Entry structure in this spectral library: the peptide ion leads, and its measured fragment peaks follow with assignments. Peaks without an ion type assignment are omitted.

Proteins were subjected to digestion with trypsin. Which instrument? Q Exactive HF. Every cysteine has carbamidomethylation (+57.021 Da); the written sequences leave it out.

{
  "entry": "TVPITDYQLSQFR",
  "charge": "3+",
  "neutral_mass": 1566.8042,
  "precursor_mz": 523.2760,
  "mass_to_charge": [101.071, 120.081, 136.075, 158.092, 169.133, 173.128, 175.119, 183.112, 183.149, 197.128, 201.123, 211.143, 215.139, 292.129, 298.177, 305.160, 312.190, 322.187, 380.708, 427.217, 450.243, 520.248, 537.277, 590.279, 650.360, 675.347, 718.336, 941.475, 1056.513, 1157.554],
  "int": [191, 763, 382, 42, 143, 999, 304, 42, 438, 56, 276, 198, 29, 36, 28, 28, 54, 47, 31, 415, 133, 42, 568, 115, 463, 32, 112, 106, 30, 338],
  "ann": ["imm(Q)", "imm(F)", "imm(Y)", "y1-NH3", "internal VP-CO", "a2", "y1", "b2-H2O", "internal PI-CO", "internal VP", "b2", "internal PI", "internal IT", "internal YQ", "b3", "y2-NH3", "internal PIT", "y2", "y6-H2O^2", "internal PITD", "y3", "y4-NH3", "y4", "internal PITDY", "y5", "y11-H2O^2", "internal PITDYQ", "y7", "y8", "y9"]
}
Probability: 99%

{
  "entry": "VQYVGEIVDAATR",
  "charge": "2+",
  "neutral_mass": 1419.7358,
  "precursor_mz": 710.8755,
  "mass_to_charge": [101.071, 102.055, 136.075, 175.119, 185.164, 187.070, 200.138, 211.107, 213.158, 215.138, 226.118, 228.133, 235.143, 243.132, 244.128, 263.138, 276.167, 347.202, 374.169, 391.196, 418.239, 533.265, 614.324, 632.335, 652.333, 745.419, 874.459, 931.480, 1030.550, 1193.611, 1304.648],
  "int": [22, 36, 192, 145, 26, 29, 69, 215, 22, 28, 35, 941, 156, 21, 23, 35, 31, 24, 28, 415, 258, 81, 67, 150, 31, 204, 121, 999, 502, 842, 56],
  "ann": ["imm(Q)", "imm(E)", "imm(Y)", "y1", "internal IV-CO", "internal GE", "a2", "b2-NH3", "internal IV", "internal EI-CO", "internal AAT-H2O", "b2", "internal YV-CO", "internal EI", "internal AAT", "internal YV", "y2", "y3", "b3-NH3", "b3", "y4", "y5", "y6-H2O", "y6", "y12-H2O^2", "y7", "y8", "y9", "y10", "y11", "y12-NH3"]
}
Probability: 99%